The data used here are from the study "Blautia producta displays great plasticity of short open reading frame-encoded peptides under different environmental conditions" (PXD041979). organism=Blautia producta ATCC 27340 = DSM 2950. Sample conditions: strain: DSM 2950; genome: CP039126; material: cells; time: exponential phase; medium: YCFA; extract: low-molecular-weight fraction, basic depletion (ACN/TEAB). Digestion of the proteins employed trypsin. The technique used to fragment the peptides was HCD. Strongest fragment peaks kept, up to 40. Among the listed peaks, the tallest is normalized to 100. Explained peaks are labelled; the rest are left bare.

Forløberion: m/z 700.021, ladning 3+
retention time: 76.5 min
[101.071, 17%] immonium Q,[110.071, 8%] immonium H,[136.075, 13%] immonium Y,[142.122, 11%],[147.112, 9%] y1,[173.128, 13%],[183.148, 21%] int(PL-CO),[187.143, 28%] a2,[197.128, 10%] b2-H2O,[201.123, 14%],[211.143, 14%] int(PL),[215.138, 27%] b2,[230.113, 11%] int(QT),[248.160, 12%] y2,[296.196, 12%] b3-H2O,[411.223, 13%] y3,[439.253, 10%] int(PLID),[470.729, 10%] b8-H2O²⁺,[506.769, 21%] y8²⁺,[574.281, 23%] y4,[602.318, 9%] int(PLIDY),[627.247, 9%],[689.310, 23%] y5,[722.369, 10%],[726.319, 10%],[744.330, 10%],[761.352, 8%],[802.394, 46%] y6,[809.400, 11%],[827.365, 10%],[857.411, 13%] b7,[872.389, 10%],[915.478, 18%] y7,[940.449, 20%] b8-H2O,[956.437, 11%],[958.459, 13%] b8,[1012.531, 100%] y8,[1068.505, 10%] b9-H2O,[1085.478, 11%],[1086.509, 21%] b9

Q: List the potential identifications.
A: LTVYHDQTQPLIDYYTK
Chance of being right: 99%
Runners-up: n/a
Likely also present: VTIEM[Oxidation]SPYDLSK [z=2] - 201.123 b2 | 722.369 y6 | 809.400 y7 | 956.437 y8 | 1085.478 y9